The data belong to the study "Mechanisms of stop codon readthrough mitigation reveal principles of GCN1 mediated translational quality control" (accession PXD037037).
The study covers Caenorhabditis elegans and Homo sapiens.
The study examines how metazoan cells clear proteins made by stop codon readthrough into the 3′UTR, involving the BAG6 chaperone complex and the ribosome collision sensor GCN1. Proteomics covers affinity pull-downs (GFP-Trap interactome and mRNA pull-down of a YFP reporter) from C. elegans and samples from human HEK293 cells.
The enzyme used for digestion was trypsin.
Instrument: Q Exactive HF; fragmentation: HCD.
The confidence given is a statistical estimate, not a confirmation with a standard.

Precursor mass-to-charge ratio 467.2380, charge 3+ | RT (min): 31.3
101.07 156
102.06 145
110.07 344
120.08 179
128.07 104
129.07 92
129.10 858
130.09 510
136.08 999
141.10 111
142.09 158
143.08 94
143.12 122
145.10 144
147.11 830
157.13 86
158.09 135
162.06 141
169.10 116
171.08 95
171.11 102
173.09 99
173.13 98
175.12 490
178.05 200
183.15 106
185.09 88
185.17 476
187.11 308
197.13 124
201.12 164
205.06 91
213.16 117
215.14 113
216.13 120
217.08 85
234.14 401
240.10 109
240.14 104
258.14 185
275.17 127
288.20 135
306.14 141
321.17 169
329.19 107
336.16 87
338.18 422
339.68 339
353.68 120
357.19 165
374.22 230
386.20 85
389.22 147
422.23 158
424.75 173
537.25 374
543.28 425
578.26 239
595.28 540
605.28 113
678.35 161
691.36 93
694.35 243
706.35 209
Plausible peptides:
#1 RAEK[Carboxymethyl]YVQEYR (likely)
Ion assignments: 101.07 Imm-Q; 102.06 Imm-E; 136.08 Imm-Y; 158.09 y1-NH3; 175.12 y1; 338.18 y2; 353.68 b5 2+; 357.19 b3; 543.28 b4; 578.26 y4-NH3; 595.28 y4; 678.35 a5; 694.35 y5; 706.35 b5